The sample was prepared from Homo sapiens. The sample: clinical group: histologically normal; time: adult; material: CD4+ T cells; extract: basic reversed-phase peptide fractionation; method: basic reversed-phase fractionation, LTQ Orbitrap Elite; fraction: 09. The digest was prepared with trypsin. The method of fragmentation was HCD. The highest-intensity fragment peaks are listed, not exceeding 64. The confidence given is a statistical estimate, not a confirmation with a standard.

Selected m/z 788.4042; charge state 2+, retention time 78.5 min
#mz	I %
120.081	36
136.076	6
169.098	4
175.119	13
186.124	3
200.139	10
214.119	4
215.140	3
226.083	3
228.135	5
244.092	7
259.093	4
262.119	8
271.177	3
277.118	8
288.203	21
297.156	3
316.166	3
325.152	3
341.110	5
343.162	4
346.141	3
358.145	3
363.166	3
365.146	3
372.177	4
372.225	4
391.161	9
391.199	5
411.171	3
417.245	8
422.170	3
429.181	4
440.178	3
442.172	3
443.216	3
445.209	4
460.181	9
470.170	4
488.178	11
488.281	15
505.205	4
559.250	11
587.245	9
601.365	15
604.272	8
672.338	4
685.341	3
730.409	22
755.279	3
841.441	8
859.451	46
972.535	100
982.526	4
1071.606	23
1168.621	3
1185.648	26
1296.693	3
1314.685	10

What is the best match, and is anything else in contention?
- GGFENVLEEIAELR	near certain, 99%

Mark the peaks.
y1 175.12, y2 288.20, y3 417.25, y4 488.28, y5 601.37, y6 730.41, y7 859.45, y8 972.54, y9 1071.61, y10 1185.65, y11 1314.69, b3 262.12, b4 391.16, b5 505.21, b6 604.27, y2-NH3 271.18, y7-H2O 841.44, y10-NH3 1168.62, b5-NH3 488.18, b6-NH3 587.25, a4 363.17, int NV-CO 186.12, int NV 214.12, int EN-H2O 226.08, int EN 244.09, int EE 259.09, int FE 277.12, int ENV-H2O 325.15, int ENV 343.16, int LEE 372.18, int EEIA 443.22, imm F 120.08

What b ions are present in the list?
b3, b4, b5 and b6.

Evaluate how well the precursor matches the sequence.
The calculated m/z is 788.4043, so the error is -0.1 ppm.

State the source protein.
Centriolin (CNTRL, Q7Z7A1), residues 1107 to 1120.

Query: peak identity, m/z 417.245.
The identity of the m/z 417.245 peak is y3: the last 3 residues (ELR), charge 1+.